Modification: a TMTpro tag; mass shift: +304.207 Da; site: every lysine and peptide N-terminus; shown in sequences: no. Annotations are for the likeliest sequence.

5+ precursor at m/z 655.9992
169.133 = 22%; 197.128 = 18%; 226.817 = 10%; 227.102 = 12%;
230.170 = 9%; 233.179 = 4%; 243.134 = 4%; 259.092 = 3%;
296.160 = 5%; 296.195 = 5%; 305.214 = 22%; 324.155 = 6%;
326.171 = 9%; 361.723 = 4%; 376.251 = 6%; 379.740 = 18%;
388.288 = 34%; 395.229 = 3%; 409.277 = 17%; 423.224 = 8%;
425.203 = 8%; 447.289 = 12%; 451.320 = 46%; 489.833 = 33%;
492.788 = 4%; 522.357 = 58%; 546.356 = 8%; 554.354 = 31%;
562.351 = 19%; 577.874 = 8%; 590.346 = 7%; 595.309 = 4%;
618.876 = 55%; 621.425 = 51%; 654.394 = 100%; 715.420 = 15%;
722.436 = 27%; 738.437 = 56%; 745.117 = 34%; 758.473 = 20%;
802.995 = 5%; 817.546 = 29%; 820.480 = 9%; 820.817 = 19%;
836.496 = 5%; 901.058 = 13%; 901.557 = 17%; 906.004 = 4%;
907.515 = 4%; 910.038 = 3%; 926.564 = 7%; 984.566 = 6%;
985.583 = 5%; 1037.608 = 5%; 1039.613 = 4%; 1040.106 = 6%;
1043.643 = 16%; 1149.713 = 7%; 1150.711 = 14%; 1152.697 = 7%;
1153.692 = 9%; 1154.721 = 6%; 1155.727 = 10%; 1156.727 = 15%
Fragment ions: 169.133 -> int. PV-CO | 197.128 -> int. PV | 227.102 -> int. PE | 259.092 -> int. EE | 296.195 -> int. PVV | 305.214 -> tag ion | 324.155 -> int. PEP | 326.171 -> int. PVE | 376.251 -> b1 | 409.277 -> y5++ | 423.224 -> int. PEPV | 447.289 -> b2 | 451.320 -> y1 | 489.833 -> b4++ | 522.357 -> y2 | 546.356 -> b3 | 554.354 -> b5++ | 562.351 -> int. KE | 618.876 -> b6++ | 621.425 -> y3 | 654.394 -> b7++ | 738.437 -> b9++ | 745.117 -> b13+++ | 758.473 -> int. PVEK | 802.995 -> y9++ | 817.546 -> y5 | 820.480 -> b15+++ | 820.817 -> b15+++ isotope | 836.496 -> b11++ | 901.058 -> y11++ | 901.557 -> y11++ isotope | 926.564 -> int. PAPVEK | 984.566 -> int. PVEKPE | 1043.643 -> y7
Matches:
1) AAVKEEAPAPVEKPEPVVAK (confidence 99%)
Modified residues: only the fixed ones
Formula: C125[13C]28H255N27[15N]8O41
Intensity explained: 75%
Backbone bonds with an ion: 14 of 19
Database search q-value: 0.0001
Source protein: Translation initiation factor IF-2 (infB, Q6MMS6)
Observed mass: 3274.960 Da
Residues the ladder does not order: P8-A9, P10-V11, E12-K13, P14-E15, P16-V17

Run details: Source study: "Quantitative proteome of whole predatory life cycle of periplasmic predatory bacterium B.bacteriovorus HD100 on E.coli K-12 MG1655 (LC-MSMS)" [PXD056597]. Sample organism: Bdellovibrio bacteriovorus HD100. Protease: trypsin. Instrument = Orbitrap Fusion Lumos.